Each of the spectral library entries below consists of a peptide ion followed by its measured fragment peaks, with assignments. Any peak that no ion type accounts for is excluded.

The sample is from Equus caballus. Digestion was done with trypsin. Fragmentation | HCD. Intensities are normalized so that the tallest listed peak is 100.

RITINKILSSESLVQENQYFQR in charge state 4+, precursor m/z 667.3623
m/z 158.093 ab 14 ann y_1-NH3
m/z 173.129 ab 23 ann int. LS-CO
m/z 175.119 ab 71 ann y_1
m/z 199.071 ab 8 ann int. SE-H2O
m/z 201.124 ab 31 ann int. LS
m/z 217.081 ab 15 ann int. SE
m/z 243.110 ab 18 ann int. NQ
m/z 258.108 ab 16 ann int. QE
m/z 276.136 ab 6 ann int. FQ
m/z 286.103 ab 23 ann int. SSE-H2O
m/z 286.150 ab 21 ann y_2-NH3
m/z 303.177 ab 31 ann y_2
m/z 304.113 ab 9 ann int. SSE
m/z 371.240 ab 17 ann b_3
m/z 372.152 ab 7 ann int. QEN
m/z 411.269 ab 15 ann b_7-H2O 2+
m/z 411.765 ab 14 ann b_7-NH3 2+
m/z 417.197 ab 6 ann int. LSSE
m/z 420.277 ab 18 ann b_7 2+
m/z 433.220 ab 6 ann y_3-NH3
m/z 450.247 ab 77 ann y_3
m/z 456.327 ab 8 ann a_4
m/z 484.323 ab 32 ann b_4
m/z 511.820 ab 6 ann b_9-NH3 2+
m/z 520.333 ab 7 ann b_9 2+
m/z 547.754 ab 8 ann y_8-H2O 2+
m/z 598.367 ab 47 ann b_5
m/z 613.308 ab 100 ann y_4
m/z 662.883 ab 38 ann b_12-H2O 2+
m/z 671.888 ab 49 ann b_12 2+
m/z 719.424 ab 9 ann b_13-H2O 2+
m/z 719.925 ab 9 ann b_13-H2O 2+ isotope
m/z 724.344 ab 26 ann y_5-NH3
m/z 726.462 ab 35 ann b_6
m/z 728.430 ab 23 ann b_13 2+
m/z 741.365 ab 43 ann y_5
m/z 811.546 ab 18 ann a_7
m/z 838.383 ab 14 ann y_6-NH3
m/z 839.549 ab 28 ann b_7
m/z 855.410 ab 81 ann y_6
m/z 924.638 ab 8 ann a_8
m/z 952.626 ab 21 ann b_8
m/z 967.425 ab 18 ann y_7-NH3
m/z 984.456 ab 69 ann y_7
m/z 1021.650 ab 8 ann b_9-H2O
m/z 1039.662 ab 8 ann b_9
m/z 1095.491 ab 46 ann y_8-NH3
m/z 1112.508 ab 38 ann y_8
Certainty: 99%

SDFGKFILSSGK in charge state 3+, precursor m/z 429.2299
m/z 147.113 ab 86 ann y_1
m/z 175.072 ab 52 ann a_2
m/z 186.124 ab 80 ann y_2-H2O
m/z 187.108 ab 9 ann y_2-NH3
m/z 203.066 ab 34 ann b_2
m/z 204.134 ab 59 ann y_2
m/z 273.156 ab 5 ann y_3-H2O
m/z 291.165 ab 57 ann y_3
m/z 333.193 ab 16 ann int. FGK
m/z 360.186 ab 6 ann y_4-H2O
m/z 378.197 ab 100 ann y_4
m/z 446.278 ab 6 ann int. GKFI
m/z 473.272 ab 7 ann y_5-H2O
m/z 480.261 ab 10 ann int. FGKF
m/z 491.281 ab 63 ann y_5
m/z 604.365 ab 27 ann y_6
m/z 664.308 ab 6 ann b_6-H2O
m/z 682.319 ab 25 ann b_6
m/z 751.431 ab 43 ann y_7
Certainty: 99%

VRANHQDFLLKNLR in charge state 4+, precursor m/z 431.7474
m/z 158.092 ab 17 ann y_1-NH3
m/z 175.119 ab 75 ann y_1
m/z 199.181 ab 25 ann int. LL-CO
m/z 200.140 ab 10 ann int. NL-CO
m/z 227.175 ab 3 ann int. LL
m/z 228.135 ab 3 ann int. NL
m/z 239.150 ab 9 ann b_2-NH3
m/z 257.161 ab 4 ann y_4-NH3 2+
m/z 271.176 ab 3 ann y_2-NH3
m/z 288.203 ab 14 ann y_2
m/z 289.661 ab 4 ann b_5 2+
m/z 345.177 ab 4 ann b_6-NH3 2+
m/z 353.692 ab 12 ann b_6 2+
m/z 385.219 ab 9 ann y_3-NH3
m/z 402.196 ab 4 ann b_7-H2O 2+
m/z 402.246 ab 55 ann y_3
m/z 402.691 ab 35 ann b_7-NH3 2+
m/z 411.204 ab 100 ann b_7 2+
m/z 413.264 ab 4 ann a_4
m/z 441.258 ab 22 ann b_4
m/z 452.290 ab 3 ann y_7 2+
m/z 476.226 ab 13 ann b_8-NH3 2+
m/z 484.737 ab 20 ann b_8 2+
m/z 513.316 ab 4 ann y_4-NH3
m/z 530.342 ab 55 ann y_4
m/z 550.317 ab 3 ann a_5
m/z 561.290 ab 5 ann b_5-NH3
m/z 578.318 ab 30 ann b_5
m/z 588.820 ab 5 ann b_10-H2O 2+
m/z 589.312 ab 10 ann b_10-NH3 2+
m/z 643.429 ab 22 ann y_5
m/z 821.400 ab 14 ann b_7
Certainty: 99%